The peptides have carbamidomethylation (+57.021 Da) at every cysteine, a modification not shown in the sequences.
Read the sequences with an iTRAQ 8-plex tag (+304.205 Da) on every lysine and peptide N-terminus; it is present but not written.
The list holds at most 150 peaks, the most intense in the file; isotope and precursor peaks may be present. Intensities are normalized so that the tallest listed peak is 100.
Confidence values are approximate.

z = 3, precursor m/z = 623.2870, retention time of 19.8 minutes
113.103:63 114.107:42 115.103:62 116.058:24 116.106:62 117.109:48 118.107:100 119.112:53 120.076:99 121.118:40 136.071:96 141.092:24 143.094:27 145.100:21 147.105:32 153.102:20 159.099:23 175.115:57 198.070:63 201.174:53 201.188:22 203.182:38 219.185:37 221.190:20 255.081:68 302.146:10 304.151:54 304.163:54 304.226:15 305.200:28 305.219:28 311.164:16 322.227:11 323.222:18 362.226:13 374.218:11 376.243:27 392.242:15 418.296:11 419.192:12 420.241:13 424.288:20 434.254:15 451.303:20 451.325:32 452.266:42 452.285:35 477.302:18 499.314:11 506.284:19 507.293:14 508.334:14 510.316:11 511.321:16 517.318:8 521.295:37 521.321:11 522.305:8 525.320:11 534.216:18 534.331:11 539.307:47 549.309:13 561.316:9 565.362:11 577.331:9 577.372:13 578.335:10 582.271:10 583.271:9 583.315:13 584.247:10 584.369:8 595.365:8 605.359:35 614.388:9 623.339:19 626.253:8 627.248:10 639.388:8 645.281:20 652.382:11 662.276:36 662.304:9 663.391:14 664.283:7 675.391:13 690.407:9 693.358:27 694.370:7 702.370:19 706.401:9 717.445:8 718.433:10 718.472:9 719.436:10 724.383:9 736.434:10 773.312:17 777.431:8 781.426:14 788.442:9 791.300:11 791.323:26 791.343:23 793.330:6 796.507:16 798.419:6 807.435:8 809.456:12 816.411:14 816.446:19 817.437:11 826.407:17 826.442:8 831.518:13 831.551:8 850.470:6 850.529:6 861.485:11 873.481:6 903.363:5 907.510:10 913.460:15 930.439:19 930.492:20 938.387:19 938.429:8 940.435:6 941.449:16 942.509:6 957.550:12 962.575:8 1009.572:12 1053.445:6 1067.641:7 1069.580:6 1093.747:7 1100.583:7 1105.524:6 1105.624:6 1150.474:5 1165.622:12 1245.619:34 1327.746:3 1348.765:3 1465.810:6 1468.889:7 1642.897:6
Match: FSYNNFEQDDER
Estimated probability: 99%
Modified residues: only the fixed ones | Theoretical neutral mass: 1866.8327 Da | Error: +3.4 ppm | Intensity explained: 29% | Measured neutral mass: 1866.839 Da | Termini: one end was not made by the enzyme
Peak assignments:
- reporter ion, 113.103
- reporter ion, 114.107
- reporter ion, 115.103
- reporter ion, 116.106
- reporter ion, 117.109
- reporter ion, 118.107
- reporter ion, 119.112
- reporter ion, 121.118
- y2, 304.163
- y3, 419.192
- a1, 424.288
- b1, 452.285
- a2, 511.321
- b2-H2O, 521.295
- y4, 534.216
- b2, 539.307
- y5, 662.276
- b3, 702.370
- y6-H2O, 773.312
- y6, 791.323
- b4-H2O, 798.419
- b4, 816.411
- y7, 938.387

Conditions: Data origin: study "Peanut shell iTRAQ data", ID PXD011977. The sample is from Arachis hypogaea. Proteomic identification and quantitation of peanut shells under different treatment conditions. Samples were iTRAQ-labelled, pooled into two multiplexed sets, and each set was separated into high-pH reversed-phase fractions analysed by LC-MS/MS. Recorded for this sample: run type: fraction series; material: shell; extract: high-pH reversed-phase peptide fraction; itraq channels: mixed treatment conditions. Protease: trypsin. Spectra from TripleTOF 5600.